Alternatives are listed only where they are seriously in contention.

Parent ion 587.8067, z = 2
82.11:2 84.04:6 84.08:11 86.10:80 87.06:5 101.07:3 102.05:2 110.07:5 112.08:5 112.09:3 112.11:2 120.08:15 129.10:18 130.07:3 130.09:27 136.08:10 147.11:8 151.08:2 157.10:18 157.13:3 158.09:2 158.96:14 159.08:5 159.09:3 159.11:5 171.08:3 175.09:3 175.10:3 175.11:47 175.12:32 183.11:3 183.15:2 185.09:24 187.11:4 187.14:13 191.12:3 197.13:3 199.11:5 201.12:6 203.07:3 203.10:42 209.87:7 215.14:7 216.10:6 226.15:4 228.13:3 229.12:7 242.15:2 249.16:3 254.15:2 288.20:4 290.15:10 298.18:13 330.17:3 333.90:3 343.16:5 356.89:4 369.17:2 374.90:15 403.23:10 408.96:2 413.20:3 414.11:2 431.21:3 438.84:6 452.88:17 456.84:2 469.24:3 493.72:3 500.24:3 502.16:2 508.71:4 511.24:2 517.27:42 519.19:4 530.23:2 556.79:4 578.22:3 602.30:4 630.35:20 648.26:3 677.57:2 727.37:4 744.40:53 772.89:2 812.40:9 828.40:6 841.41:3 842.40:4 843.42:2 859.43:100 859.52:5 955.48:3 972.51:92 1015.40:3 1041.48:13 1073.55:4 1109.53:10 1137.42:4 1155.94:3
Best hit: TTLDNLNLDR (confidence 0.99)
Theoretical neutral mass: 1173.5990 Da | Share of listed intensity explained: 63% | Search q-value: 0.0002 | Protein: Large ribosomal subunit protein uL30 (rpl30p, A0A060HK13) | Precursor neutral mass: 1173.599 Da
Fragment assignments: 86.10 immonium L/I | 87.06 immonium N | 112.09 immonium R-NH3 | 158.09 y1-NH3 | 175.11 a2 | 175.12 y1 | 185.09 b2-H2O | 187.14 int(TL-CO) | 197.13 int(TL-H2O) | 201.12 int(LD-CO) | 203.10 b2 | 215.14 int(TL) | 228.13 int(NL) | 229.12 int(LD) | 290.15 y2 | 298.18 b3-H2O | 330.17 int(TLD) | 343.16 int(LDN) | 403.23 y3 | 413.20 b4-H2O | 431.21 b4 | 517.27 y4 | 630.35 y5 | 727.37 y6-NH3 | 744.40 y6 | 841.41 y7-H2O | 842.40 y7-NH3 | 859.43 y7 | 955.48 y8-NH3 | 972.51 y8 | 1073.55 y9

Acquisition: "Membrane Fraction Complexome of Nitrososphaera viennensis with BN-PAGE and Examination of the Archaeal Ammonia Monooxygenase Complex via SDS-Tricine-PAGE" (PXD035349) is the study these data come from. The biological material was derived from Nitrososphaera viennensis EN76. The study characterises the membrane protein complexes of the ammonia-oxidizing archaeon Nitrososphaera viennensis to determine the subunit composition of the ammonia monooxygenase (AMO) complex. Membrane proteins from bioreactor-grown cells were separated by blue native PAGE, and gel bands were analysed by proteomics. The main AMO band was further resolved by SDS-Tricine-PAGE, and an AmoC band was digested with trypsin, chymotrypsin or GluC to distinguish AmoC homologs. The sample: strain: EN76; material: membrane fraction; medium: freshwater medium with ammonium chloride and pyruvate; setting: continuous bioreactor culture; extract: n-dodecyl-beta-D-maltoside solubilised membrane proteins, gel bands. Proteins were cut into peptides with trypsin. Run on Q Exactive HF. Peaks come from MaxQuant's processed lists, in which most multiply charged fragments are given as 1+.